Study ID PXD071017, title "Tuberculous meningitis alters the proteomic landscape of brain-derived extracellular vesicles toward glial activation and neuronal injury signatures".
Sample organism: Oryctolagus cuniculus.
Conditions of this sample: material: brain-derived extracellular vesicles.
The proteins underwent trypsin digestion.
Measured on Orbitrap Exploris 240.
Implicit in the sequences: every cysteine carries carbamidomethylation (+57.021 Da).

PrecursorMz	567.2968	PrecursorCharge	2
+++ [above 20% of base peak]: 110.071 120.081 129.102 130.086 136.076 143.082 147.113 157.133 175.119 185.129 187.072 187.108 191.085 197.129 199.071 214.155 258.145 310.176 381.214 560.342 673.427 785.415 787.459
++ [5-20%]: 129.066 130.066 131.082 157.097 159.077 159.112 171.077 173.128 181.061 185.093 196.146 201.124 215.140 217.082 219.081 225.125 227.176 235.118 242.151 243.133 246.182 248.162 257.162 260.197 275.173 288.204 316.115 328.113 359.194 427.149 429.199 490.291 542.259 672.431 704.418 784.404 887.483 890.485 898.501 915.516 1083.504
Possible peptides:
1. SMQDAELLVK (99%)
Chemical formula: C48H84N12O17S
Monoisotopic mass: 1132.5798 Da
Bond coverage: 5 of 9
Protein: Actin cross-linking family 7 (MACF1, A0A5F9DUI0)
Residues whose order the peaks leave open: S1-M2, A5-L8
Fragment matches: 129.102 = y1-H2O, 130.086 = y1-NH3, 147.113 = y1, 191.085 = a2, 219.081 = b2, 246.182 = y2, 316.115 = DAE internal, 429.199 = DAEL internal, 672.431 = y6, 787.459 = y7, 915.516 = y8